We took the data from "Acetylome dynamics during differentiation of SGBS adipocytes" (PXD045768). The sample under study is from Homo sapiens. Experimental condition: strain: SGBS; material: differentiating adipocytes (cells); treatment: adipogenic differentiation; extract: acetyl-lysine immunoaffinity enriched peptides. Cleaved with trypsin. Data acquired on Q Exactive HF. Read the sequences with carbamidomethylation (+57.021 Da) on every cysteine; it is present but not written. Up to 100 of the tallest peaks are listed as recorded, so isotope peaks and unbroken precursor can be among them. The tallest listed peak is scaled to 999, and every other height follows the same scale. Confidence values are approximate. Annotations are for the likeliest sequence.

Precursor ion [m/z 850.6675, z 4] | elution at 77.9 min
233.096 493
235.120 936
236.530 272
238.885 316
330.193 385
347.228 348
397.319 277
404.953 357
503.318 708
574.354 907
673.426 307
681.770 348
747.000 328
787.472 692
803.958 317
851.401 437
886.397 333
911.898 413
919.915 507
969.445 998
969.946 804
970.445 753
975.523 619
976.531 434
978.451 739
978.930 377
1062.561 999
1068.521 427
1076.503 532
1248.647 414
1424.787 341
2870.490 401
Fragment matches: 235.120 b2, 330.193 b3-H2O, 347.228 y3, 503.318 y5, 574.354 y6, 673.426 y7, 787.472 y8, 919.915 b17-H2O(2+), 969.445 b18-H2O(2+), 969.946 b18-H2O(2+) iso1, 970.445 b18-H2O(2+) iso2, 975.523 y10, 976.531 y10 iso1, 978.451 b18(2+), 1062.561 y11, 1076.503 b20(2+), 1248.647 y12
Potential peptides: {"HPLSCHGWVLGEHGDSSVPVWSGMNVAGVSLK": 0.90}
Mods: only the fixed ones
Molecular formula: C150H227N43O44S2
Error: +3.5 ppm
Cleavages seen: 10 of 31
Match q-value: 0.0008
Observed mass: 3398.641 Da